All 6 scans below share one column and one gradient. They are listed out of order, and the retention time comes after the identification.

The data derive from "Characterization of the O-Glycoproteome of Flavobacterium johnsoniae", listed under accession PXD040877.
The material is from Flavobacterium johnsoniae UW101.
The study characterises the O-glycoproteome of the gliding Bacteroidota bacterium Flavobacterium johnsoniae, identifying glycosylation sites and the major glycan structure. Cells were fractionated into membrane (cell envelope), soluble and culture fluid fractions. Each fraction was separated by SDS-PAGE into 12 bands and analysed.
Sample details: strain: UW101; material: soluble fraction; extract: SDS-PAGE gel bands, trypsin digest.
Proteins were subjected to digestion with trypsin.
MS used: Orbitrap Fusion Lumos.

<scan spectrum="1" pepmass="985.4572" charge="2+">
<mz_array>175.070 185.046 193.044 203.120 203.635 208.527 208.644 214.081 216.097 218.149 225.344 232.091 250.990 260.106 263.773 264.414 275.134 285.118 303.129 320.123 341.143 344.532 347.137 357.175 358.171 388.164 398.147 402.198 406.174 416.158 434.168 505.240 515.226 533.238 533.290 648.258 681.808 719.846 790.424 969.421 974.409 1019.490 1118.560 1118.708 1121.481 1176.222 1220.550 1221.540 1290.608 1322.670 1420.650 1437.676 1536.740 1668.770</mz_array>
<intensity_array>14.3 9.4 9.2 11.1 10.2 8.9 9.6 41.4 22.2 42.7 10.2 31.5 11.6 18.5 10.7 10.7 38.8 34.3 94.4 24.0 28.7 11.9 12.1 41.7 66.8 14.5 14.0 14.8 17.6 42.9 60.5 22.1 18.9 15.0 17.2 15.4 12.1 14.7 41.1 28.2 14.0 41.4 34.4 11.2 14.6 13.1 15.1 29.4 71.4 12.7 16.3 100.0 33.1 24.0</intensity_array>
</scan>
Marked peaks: 175.070 b2, 214.081 b3-H2O, 216.097 internal SGA, 218.149 y2, 232.091 b3, 260.106 internal GAM, 275.134 a4, 285.118 b4-H2O, 303.129 b4, 320.123 internal FGD, 347.137 internal SGAM, 358.171 internal NDK, 406.174 a5, 416.158 b5-H2O, 434.168 b5, 505.240 a6, 515.226 b6-H2O, 533.238 b6, 533.290 y5, 790.424 y7, 1019.490 y9, 1118.560 y10, 1290.608 y12, 1420.650 y13-NH3, 1437.676 y13, 1536.740 y14
Peptide: SSGAMVFGDVNDKESEVAK [0.99]
Eluted at 28.4 min

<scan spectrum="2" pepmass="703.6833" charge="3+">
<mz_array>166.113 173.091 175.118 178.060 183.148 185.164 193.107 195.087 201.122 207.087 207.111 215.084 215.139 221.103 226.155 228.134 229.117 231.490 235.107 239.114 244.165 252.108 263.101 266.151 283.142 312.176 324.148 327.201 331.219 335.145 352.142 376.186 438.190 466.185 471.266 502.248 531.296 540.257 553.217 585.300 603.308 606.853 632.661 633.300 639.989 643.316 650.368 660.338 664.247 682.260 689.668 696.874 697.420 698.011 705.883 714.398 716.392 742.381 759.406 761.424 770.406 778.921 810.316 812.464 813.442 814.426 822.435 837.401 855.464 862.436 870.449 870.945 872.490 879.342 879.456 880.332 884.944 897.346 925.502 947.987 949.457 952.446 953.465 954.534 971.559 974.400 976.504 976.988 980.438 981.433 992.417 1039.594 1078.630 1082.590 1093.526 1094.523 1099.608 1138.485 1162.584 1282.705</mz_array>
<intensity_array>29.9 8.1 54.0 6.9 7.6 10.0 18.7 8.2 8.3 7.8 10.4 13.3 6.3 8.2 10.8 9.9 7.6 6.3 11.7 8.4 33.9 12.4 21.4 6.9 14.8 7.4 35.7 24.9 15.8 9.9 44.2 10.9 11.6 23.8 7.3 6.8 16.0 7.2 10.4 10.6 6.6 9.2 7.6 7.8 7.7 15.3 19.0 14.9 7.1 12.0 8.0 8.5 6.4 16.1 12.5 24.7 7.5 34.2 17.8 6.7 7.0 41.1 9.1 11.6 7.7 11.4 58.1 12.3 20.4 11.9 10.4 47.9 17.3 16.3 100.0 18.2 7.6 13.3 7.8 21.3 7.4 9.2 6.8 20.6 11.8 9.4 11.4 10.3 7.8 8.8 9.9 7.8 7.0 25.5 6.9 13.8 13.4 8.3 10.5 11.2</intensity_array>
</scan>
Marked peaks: 166.113 y2^2+, 175.118 y1, 195.087 internal GH, 201.122 internal SI, 215.084 b2, 228.134 internal QV, 229.117 internal VE, 252.108 internal HN, 266.151 y4^2+, 324.148 a3, 331.219 y2, 352.142 b3, 438.190 a4, 466.185 b4, 531.296 y4, 553.217 b5, 606.853 y10^2+, 643.316 y5-NH3, 650.368 y11^2+, 660.338 y5, 664.247 b6-H2O, 682.260 b6, 698.011 p-NH3^3+, 705.883 y12-NH3^2+, 714.398 y12^2+, 742.381 y6-NH3, 759.406 y6, 770.406 y13-NH3^2+, 778.921 y13^2+, 810.316 b7, 822.435 y14^2+, 855.464 y7-NH3, 870.449 y15-H2O^2+, 870.945 y15-NH3^2+, 872.490 y7, 879.342 b8-H2O, 879.456 y15^2+, 897.346 b8, 947.987 y16^2+, 954.534 y8-NH3, 971.559 y8, 976.504 y17^2+, 992.417 b9-H2O, 1082.590 y9-NH3, 1099.608 y9, 1138.485 b10, 1282.705 y11-NH3
Peptide: (+26)-MGHNSEQSIQVIVEAERR [0.90]
Eluted at 31.0 min

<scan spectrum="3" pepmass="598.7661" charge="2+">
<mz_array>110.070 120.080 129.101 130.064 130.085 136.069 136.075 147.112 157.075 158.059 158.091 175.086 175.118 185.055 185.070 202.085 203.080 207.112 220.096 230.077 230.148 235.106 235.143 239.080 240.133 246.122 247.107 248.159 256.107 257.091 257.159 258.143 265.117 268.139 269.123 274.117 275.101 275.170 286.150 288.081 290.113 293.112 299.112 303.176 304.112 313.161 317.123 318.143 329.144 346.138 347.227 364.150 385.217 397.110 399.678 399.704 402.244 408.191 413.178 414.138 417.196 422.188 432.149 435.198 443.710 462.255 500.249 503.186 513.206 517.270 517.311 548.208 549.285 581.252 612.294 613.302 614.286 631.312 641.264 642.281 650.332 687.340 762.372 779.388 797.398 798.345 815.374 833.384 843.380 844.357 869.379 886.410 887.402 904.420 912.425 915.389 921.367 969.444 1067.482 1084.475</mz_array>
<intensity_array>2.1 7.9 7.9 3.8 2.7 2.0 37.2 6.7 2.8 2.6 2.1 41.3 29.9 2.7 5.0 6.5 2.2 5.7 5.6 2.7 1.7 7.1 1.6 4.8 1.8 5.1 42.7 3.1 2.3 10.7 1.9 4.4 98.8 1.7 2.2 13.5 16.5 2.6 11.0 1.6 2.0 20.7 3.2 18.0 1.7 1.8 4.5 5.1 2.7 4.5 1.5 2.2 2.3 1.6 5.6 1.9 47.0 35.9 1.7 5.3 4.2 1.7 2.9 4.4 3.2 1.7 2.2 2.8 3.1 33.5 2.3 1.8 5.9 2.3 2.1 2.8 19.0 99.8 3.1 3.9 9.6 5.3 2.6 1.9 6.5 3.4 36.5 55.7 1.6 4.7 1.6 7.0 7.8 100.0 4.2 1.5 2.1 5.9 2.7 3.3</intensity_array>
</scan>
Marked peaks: 136.075 immonium Y, 158.091 y1-NH3, 175.118 y1, 207.112 internal YA-CO, 230.077 internal ND, 235.106 internal YA, 246.122 internal AW(ox)-CO, 265.117 a2, 274.117 internal AW(ox), 275.101 b2-H2O, 286.150 y2-NH3, 293.112 b2, 303.176 y2, 317.123 internal W(ox)N, 329.144 internal NDV, 346.138 b3-H2O, 364.150 b3, 385.217 y3-NH3, 402.244 y3, 408.191 y6-H2O^2+, 417.196 y6^2+, 432.149 internal W(ox)ND, 443.710 y7-H2O^2+, 500.249 y4-NH3, 503.186 internal AW(ox)ND, 517.270 y4, 548.208 b4-H2O, 613.302 y5-H2O, 614.286 y5-NH3, 631.312 y5, 815.374 y6-H2O, 833.384 y6, 886.410 y7-H2O, 887.402 y7-NH3, 904.420 y7, 1067.482 y8
Peptide: EYAW(ox)NDVQR [0.90]
Eluted at 25.8 min

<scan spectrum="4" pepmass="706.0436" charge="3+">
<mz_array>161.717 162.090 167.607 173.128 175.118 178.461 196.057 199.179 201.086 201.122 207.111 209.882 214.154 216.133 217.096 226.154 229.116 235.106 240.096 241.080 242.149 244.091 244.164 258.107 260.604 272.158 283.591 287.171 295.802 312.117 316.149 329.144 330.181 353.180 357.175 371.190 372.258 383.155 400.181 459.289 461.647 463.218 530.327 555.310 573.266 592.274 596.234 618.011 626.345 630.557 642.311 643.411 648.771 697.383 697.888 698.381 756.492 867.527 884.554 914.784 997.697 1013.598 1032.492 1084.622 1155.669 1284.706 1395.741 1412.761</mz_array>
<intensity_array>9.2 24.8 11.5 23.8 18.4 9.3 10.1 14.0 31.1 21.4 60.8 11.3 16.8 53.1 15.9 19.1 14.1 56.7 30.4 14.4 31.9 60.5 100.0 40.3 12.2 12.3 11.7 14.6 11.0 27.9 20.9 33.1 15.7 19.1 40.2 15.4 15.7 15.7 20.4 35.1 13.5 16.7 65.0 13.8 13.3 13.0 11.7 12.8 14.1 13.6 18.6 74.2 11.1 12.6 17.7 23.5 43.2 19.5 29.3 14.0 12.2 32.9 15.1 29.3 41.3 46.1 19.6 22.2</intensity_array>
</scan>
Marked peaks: 173.128 internal SL-CO, 201.086 internal EA, 201.122 internal SL, 207.111 a2, 214.154 internal QI-CO, 216.133 internal SK, 217.096 b2-H2O, 226.154 y2-H2O, 229.116 internal LD, 235.106 b2, 240.096 internal QE-H2O, 242.149 internal QI, 244.091 internal DQ, 244.164 y2, 258.107 internal QE, 272.158 internal IAS, 287.171 internal ASK, 316.149 internal SLD, 329.144 internal QEA, 330.181 b3-H2O, 353.180 internal IQE-H2O, 357.175 internal LDQ, 371.190 internal IQE, 372.258 y3, 400.181 internal QEAA, 459.289 y4, 463.218 b4, 530.327 y5, 573.266 b5-H2O, 643.411 y6, 697.888 y13-H2O^2+, 756.492 y7, 867.527 y8-NH3, 884.554 y8, 1013.598 y9, 1032.492 b9, 1084.622 y10, 1155.669 y11, 1284.706 y12, 1395.741 y13-NH3, 1412.761 y13
Peptide: FSLDQIQEAAEQIIASKPK [0.99]
Eluted at 44.6 min

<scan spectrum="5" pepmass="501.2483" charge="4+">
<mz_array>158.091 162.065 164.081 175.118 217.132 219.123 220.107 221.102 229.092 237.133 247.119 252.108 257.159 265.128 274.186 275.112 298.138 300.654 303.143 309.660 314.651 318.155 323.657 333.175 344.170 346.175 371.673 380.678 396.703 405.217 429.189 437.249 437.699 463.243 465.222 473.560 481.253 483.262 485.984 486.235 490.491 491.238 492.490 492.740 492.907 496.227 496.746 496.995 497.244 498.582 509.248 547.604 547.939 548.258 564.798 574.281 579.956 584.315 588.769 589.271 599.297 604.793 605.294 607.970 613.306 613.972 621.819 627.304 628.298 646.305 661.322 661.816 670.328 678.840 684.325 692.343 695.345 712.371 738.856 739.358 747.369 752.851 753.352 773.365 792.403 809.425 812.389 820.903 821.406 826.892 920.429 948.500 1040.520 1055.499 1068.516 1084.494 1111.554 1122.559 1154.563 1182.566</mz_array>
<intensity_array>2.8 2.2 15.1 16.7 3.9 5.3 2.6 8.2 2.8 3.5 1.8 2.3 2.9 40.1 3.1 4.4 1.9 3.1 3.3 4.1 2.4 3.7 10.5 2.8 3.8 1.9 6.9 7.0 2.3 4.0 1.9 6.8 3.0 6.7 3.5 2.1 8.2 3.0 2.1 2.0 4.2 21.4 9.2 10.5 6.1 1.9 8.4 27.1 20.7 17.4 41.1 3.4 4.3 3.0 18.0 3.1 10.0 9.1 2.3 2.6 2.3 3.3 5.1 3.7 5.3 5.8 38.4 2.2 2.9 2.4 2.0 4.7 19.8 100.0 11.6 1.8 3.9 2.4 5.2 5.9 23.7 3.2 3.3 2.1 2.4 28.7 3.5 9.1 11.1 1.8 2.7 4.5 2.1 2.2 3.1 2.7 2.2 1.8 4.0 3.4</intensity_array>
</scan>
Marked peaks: 158.091 y1-NH3, 164.081 b1, 175.118 y1, 229.092 internal NN, 237.133 a2, 247.119 b2-H2O, 252.108 internal HN, 257.159 y2-NH3, 265.128 b2, 274.186 y2, 314.651 b5-H2O^2+, 323.657 b5^2+, 344.170 b3-H2O, 346.175 internal TPF, 371.673 b6-H2O^2+, 380.678 b6^2+, 396.703 y6-NH3^2+, 405.217 y6^2+, 429.189 b7-NH3^2+, 437.249 y3, 437.699 b7^2+, 473.560 b11^3+, 481.253 a4, 483.262 y7^2+, 491.238 b4-H2O, 496.227 internal PFHN, 496.746 p-H2O^4+, 496.995 p-NH3^4+, 497.244 p-NH3^4+ isotope, 498.582 y11^3+, 509.248 b4, 547.604 y12^3+, 547.939 y12^3+ isotope, 548.258 internal NNYR, 564.798 y8^2+, 579.956 y13^3+, 584.315 y4, 588.769 b9-NH3^2+, 589.271 b9-NH3^2+ isotope, 613.306 y9-NH3^2+, 621.819 y9^2+, 628.298 b5-H2O, 646.305 b5, 670.328 y10-NH3^2+, 678.840 y10^2+, 695.345 y5-NH3, 712.371 y5, 738.856 y11-NH3^2+, 739.358 y11-NH3^2+ isotope, 747.369 y11^2+, 792.403 y6-NH3, 809.425 y6, 812.389 y12-NH3^2+, 820.903 y12^2+, 821.406 y12^2+ isotope, 948.500 y7-NH3, 1111.554 y8-NH3
Peptide: (+26)-HTPFHNNYRPQFYVR [0.90]
Eluted at 28.0 min

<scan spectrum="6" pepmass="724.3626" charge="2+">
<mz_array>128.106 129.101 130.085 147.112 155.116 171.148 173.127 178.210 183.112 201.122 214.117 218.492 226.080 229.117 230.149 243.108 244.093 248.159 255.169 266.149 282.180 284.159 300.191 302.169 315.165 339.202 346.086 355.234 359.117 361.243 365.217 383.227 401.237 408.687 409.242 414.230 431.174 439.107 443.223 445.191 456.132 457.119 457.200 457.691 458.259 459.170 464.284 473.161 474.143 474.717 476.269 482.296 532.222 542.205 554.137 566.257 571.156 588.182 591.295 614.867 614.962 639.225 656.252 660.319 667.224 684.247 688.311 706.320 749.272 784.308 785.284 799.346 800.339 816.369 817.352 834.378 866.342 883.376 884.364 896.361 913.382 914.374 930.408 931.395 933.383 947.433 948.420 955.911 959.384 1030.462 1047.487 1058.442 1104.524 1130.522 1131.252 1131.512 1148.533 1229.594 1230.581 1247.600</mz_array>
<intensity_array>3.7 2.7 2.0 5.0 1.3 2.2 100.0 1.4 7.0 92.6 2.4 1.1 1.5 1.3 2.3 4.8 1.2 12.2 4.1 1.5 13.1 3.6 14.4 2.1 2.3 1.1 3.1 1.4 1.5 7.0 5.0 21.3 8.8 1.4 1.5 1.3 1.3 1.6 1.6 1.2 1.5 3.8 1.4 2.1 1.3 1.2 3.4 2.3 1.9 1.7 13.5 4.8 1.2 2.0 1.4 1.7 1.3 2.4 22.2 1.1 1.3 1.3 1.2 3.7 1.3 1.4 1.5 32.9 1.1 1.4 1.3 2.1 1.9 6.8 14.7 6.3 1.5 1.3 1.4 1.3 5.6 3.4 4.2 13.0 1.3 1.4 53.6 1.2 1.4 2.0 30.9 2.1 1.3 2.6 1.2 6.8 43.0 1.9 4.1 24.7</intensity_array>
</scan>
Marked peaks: 129.101 y1-H2O, 130.085 y1-NH3, 147.112 y1, 173.127 a2, 183.112 b2-H2O, 201.122 b2, 214.117 internal VN, 229.117 internal DL, 230.149 y2-H2O, 243.108 internal NQ, 244.093 internal QN(deam), 248.159 y2, 282.180 b3-H2O, 300.191 b3, 315.165 internal TVN, 346.086 internal N(deam)DD, 359.117 internal QN(deam)D, 361.243 y3, 383.227 b4-H2O, 401.237 b4, 408.687 y7-H2O^2+, 414.230 internal VTVN, 443.223 internal TVNQ, 445.191 internal DDLT, 457.200 internal VNQN(deam), 458.259 y4-H2O, 459.170 internal N(deam)DDL, 473.161 internal NQN(deam)D, 474.143 internal QN(deam)DD, 474.717 y8^2+, 476.269 y4, 482.296 b5-H2O, 566.257 y10-NH3^2+, 591.295 y5, 688.311 y6-H2O, 706.320 y6, 816.369 y7-H2O, 817.352 y7-NH3, 834.378 y7, 930.408 y8-H2O, 931.395 y8-NH3, 948.420 y8, 1030.462 y9-NH3, 1047.487 y9, 1130.522 y10-H2O, 1131.512 y10-NH3, 1148.533 y10, 1229.594 y11-H2O, 1230.581 y11-NH3, 1247.600 y11
Peptide: TVVTVNQN(deam)DDLTK [0.99]
Eluted at 27.4 min